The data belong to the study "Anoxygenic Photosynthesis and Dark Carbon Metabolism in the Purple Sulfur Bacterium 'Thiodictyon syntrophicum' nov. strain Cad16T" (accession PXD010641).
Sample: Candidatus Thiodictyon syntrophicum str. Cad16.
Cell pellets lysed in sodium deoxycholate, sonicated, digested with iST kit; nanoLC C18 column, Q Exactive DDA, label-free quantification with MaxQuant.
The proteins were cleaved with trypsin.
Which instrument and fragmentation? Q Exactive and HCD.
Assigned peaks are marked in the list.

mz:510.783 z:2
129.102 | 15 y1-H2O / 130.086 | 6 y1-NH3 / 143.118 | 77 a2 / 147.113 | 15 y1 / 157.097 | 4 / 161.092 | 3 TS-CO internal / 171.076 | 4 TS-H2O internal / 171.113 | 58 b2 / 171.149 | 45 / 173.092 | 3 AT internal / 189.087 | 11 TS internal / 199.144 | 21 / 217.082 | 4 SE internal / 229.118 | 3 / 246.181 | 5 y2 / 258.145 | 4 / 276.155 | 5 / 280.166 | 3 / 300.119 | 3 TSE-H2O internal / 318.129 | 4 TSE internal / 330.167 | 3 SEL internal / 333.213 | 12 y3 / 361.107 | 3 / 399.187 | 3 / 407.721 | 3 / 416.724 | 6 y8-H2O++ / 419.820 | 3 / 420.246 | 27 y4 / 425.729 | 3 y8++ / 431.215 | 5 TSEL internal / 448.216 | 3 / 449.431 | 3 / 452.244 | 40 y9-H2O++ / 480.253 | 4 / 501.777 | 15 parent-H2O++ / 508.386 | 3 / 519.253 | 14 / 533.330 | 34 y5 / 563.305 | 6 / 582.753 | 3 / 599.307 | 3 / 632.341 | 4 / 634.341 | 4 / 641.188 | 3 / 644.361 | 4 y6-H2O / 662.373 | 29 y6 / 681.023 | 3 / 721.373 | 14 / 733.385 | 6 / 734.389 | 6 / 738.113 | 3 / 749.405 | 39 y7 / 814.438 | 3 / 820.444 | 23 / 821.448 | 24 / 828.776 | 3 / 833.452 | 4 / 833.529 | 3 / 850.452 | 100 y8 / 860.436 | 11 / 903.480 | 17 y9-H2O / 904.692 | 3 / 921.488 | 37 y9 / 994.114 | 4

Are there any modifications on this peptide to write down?
Nope.

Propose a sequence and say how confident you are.
1. VATSELSSVK - confident

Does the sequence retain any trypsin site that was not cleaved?
Missed sites: 0.

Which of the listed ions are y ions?
y1, y2, y3, y4, y5, y6, y7, y8 and y9.

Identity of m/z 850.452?
m/z 850.452 is due to y8, that is, the last 8 residues (TSELSSVK), charge 1+.

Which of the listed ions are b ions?
b2.